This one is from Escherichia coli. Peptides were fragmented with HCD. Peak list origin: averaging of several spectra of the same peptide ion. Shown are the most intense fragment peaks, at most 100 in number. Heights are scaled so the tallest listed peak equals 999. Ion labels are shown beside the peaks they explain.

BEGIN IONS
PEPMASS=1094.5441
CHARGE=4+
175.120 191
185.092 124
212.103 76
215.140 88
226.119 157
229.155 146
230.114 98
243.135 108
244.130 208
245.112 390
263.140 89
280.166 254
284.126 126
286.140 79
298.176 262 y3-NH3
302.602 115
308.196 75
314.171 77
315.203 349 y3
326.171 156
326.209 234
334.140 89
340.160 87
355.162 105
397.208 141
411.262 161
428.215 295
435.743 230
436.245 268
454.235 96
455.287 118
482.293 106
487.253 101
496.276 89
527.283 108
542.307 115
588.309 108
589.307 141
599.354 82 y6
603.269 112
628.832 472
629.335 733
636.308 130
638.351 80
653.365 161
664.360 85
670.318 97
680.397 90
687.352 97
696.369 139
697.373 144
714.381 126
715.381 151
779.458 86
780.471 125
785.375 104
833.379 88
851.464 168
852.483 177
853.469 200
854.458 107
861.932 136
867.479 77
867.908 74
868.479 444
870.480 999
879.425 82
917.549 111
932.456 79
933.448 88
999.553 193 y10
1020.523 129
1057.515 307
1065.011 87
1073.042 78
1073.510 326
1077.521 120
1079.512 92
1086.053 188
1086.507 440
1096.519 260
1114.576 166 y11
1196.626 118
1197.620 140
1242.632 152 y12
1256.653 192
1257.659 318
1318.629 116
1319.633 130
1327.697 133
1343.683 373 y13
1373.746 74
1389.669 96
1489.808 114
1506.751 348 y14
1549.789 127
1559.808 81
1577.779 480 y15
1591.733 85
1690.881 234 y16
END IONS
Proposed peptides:
- C(+57.02)VAIMDGTTPRVLENAEGDRTTPSIIAYTQDGETLVGQPAK (confidence 0.60)